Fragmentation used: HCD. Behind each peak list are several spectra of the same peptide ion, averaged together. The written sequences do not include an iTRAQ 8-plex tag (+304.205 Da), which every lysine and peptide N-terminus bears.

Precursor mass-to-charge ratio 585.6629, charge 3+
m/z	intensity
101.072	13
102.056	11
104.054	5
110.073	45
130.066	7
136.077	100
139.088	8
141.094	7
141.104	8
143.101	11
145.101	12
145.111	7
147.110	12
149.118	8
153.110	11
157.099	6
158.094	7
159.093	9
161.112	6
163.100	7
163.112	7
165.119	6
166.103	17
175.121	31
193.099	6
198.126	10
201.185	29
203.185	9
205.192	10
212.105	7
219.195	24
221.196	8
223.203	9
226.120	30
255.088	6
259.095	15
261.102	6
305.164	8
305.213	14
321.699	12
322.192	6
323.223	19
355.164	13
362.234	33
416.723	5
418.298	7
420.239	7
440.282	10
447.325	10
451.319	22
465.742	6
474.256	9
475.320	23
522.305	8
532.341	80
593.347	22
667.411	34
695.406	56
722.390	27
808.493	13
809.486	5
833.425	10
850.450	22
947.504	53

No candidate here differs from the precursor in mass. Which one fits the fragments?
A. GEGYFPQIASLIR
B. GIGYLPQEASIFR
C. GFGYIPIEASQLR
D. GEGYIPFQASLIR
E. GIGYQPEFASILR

Answer: B (GIGYLPQEASIFR). The counts of b and y ions that match are 2 for A, 13 for B, 2 for C, 2 for D and 5 for E.

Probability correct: 99%
Annotation:
136.077: imm(Y)
532.341: b(3)
695.406: b(4)
947.504: y(8)
667.411: a(4)
362.234: b(1)
175.121: y(1)
226.120: internal PQ
722.390: y(6)
475.320: b(2)
593.347: y(5)
850.450: y(7)
305.213: tag ion
355.164: internal PQE
808.493: b(5)
101.072: imm(Q)
102.056: imm(E)
833.425: y(7)-17
447.325: a(2)
198.126: internal PQ-28
474.256: y(8)(2+)
522.305: y(4)
305.164: y(2)-17
158.094: y(1)-17
322.192: y(2)
465.742: y(8)-17(2+)
416.723: y(7)-18(2+)
809.486: b(5) iso1